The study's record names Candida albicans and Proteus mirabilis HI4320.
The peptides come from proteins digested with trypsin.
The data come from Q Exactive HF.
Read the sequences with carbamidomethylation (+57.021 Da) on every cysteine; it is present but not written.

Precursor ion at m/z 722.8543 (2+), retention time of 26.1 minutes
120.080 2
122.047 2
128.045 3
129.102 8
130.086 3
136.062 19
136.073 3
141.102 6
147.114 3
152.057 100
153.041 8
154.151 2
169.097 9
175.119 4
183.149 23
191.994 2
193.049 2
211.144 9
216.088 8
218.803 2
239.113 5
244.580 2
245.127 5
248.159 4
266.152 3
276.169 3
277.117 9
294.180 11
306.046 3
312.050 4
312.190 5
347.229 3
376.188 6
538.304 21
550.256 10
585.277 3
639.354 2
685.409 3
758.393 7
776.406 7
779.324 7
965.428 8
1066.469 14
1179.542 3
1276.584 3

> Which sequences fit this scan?
PAPITSVNDSSSNR
Probability: 99%
Also possible: none found

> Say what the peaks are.
| m/z | ion |
|---|---|
| 1066.469 | y10 |
| 550.256 | y5 |
| 169.097 | b2 |
| 965.428 | y9 |
| 779.324 | y7 |
| 141.102 | a2 |
| 376.188 | y3 |
| 175.119 | y1 |
| 1179.542 | y11 |
| 266.152 | b3 |

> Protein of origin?
Lipoprotein (nlpD, B4F222, Proteus mirabilis), residues 33 to 46.

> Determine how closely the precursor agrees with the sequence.
m/z (calc) = 722.8550; error = -0.9 ppm.